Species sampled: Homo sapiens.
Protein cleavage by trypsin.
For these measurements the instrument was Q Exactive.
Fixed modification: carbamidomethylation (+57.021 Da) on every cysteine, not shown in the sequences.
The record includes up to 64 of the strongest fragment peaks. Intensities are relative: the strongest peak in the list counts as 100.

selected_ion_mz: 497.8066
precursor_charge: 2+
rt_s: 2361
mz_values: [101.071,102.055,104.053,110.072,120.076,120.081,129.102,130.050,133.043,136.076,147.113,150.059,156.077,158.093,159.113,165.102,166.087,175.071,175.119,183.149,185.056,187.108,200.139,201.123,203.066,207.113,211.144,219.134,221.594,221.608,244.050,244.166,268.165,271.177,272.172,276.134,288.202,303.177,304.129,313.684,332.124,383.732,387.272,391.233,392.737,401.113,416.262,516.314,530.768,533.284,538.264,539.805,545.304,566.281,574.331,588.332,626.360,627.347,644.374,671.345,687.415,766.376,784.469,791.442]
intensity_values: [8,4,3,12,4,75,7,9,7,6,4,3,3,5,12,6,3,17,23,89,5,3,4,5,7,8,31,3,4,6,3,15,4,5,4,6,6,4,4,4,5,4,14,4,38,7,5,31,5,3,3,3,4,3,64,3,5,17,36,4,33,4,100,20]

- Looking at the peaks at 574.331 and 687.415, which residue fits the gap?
  A difference of 113.084 is observed; it matches leucine or isoleucine (L/I), residue mass 113.084.

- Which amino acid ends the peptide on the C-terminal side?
  R (arginine).

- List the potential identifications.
  PLPLGTGALR - 0.99

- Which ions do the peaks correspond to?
  784.469 is y8, 183.149 is a2, 574.331 is y6, 392.737 is y8++, 687.415 is y7, 211.144 is b2, 175.119 is y1, 288.202 is y2, 158.093 is y1-NH3, 271.177 is y2-NH3, 416.262 is y4, 383.732 is y8-H2O++, 268.165 is int. PLG